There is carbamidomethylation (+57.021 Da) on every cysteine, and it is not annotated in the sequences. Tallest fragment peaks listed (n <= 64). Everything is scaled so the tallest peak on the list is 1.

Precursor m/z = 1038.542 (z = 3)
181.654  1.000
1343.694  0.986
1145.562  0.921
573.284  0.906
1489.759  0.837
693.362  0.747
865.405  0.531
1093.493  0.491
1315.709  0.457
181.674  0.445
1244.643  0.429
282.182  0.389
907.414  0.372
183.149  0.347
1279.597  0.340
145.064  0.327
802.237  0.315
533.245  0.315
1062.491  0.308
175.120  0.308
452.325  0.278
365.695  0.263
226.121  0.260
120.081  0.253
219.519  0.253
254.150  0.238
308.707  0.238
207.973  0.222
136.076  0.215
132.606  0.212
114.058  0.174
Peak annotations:
175.12,y1
865.41,y7
1093.49,y9
1279.60,y11
1489.76,y13
1145.56,b11
573.28,b11++
1244.64,b12
1343.69,b13
1315.71,a13
282.18,internal PIA
120.08,imm. F
Putative IDs:
1) LTFRPADSAADVVPIAPISVEVGDGWFQR: 0.90
Modified residues: none
Formula: C142H217N37O42
Monoisotopic mass: 3112.5982 Da
Backbone bonds with an ion: 8 of 28
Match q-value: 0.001
From protein: L,D-transpeptidase 5 (lprQ, P9WKV3)
Protein positions: 67-95
Taxon: Mycobacterium tuberculosis
Order taken from the database: L1-D11, P14-A16, P17-I18, S19-V20, E21-V22, G23-Q28

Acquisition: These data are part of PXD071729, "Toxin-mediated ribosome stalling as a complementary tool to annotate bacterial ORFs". Sample origin: Mycobacterium tuberculosis H37Rv. The protease here was trypsin. Instrument = Orbitrap Eclipse.